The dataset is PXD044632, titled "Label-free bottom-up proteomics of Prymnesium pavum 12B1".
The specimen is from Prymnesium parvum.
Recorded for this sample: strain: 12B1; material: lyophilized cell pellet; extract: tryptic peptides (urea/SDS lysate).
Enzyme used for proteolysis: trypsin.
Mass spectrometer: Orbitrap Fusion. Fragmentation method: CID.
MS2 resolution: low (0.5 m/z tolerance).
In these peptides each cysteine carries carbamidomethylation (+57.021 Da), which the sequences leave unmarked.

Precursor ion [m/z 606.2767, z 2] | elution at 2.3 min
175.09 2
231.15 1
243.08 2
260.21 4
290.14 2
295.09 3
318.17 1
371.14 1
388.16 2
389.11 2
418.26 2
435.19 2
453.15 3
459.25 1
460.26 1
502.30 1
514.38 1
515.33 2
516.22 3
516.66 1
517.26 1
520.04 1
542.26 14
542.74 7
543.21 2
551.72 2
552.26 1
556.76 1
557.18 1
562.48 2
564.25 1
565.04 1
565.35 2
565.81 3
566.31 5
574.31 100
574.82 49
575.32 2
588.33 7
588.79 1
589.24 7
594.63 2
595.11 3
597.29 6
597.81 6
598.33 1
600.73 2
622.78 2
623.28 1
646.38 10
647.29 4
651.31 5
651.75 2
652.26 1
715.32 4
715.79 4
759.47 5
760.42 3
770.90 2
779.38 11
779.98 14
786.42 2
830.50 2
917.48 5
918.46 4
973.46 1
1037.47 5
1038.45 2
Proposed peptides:
#1 M(+15.99)M(+15.99)SALGGNKDR - 90%
Mods: oxidation on M1 and oxidation on M2
Matched intensity: 16%
Organism: Prymnesium parvum
Order not shown by the fragments: G6-D10
Ion assignments: 175.09: y1 | 295.09: b2 | 435.19: b4-18 | 453.15: b4 | 566.31: b5 | 597.29: p-18^2+ | 646.38: y6 | 647.29: y6 isotope | 759.47: y7 | 760.42: y7 isotope | 830.50: y8 | 917.48: y9 | 1037.47: b10 | 1038.45: b10 isotope